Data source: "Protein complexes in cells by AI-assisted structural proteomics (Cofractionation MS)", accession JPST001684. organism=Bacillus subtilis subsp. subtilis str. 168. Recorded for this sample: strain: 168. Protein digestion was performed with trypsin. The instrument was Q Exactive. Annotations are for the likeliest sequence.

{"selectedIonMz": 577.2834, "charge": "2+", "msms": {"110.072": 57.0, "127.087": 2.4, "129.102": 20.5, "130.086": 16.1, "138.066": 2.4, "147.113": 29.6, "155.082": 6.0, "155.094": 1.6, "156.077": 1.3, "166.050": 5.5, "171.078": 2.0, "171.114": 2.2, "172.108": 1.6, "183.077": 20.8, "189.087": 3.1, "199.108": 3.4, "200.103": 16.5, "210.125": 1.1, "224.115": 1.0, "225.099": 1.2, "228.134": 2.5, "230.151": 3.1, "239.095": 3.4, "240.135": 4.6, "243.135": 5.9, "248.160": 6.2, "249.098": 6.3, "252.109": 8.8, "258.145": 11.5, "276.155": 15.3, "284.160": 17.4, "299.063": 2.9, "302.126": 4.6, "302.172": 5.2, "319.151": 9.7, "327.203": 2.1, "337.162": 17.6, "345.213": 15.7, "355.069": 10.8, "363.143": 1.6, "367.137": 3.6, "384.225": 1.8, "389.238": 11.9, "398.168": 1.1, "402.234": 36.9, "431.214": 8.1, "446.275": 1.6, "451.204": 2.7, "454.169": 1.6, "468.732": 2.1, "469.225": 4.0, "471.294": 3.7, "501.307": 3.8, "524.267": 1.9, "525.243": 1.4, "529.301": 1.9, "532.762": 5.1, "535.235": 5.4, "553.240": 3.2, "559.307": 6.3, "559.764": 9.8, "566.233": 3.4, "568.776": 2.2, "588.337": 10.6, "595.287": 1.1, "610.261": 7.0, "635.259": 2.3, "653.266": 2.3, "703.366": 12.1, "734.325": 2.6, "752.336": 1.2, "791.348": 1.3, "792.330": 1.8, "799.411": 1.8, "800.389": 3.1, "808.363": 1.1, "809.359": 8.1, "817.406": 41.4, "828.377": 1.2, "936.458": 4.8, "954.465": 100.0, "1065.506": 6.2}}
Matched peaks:
- 147.113: y1 +K
- 248.160: y2 +T
- 345.213: y3 +P
- 402.234: y4 +G
- 501.307: y5 +V
- 588.337: y6 +S
- 703.366: y7 +D
- 817.406: y8 +N
- 954.465: y9 +H
- 200.103: b2 +AQ
- 337.162: b3 +H
- 451.204: b4 +N
- 566.233: b5 +D
- 653.266: b6 +S
- 752.336: b7 +V
- 809.359: b8 +G
- 129.102: y1-H2O
- 130.086: y1-NH3
- 230.151: y2-H2O
- 327.203: y3-H2O
- 384.225: y4-H2O
- 800.389: y8-NH3
- 936.458: y9-H2O
- 468.732: y9-H2O++
- 469.225: y9-NH3++
- 1065.506: y10-NH3
- 532.762: y10-H2O++
- 183.077: b2-NH3
- 319.151: b3-H2O
- 635.259: b6-H2O
- 734.325: b7-H2O
- 791.348: b8-H2O
- 792.330: b8-NH3
- 172.108: a2
- 568.776: precursor-NH3++
- 127.087: internal GP-CO
- 155.082: internal GP
- 171.114: internal PT-CO
- 199.108: internal PT
- 224.115: internal HN-CO
- 252.109: internal HN
- 367.137: internal HND
- 454.169: internal HNDS
- 110.072: H immonium
Candidates, best first: {"AQHNDSVGPTK": 0.99}
Modified residues: none
Theoretical neutral mass: 1152.5523 Da
Error: -0.1 ppm
Intensity explained: 74%
Bond coverage: 9 of 10
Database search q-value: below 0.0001
Protein match: Cryptic catabolic NAD-specific glutamate dehydrogenase GudB (gudB, P50735)
Position in protein: 70-80
Organism: Bacillus subtilis
Order not fixed by the main ion series: A1-Q2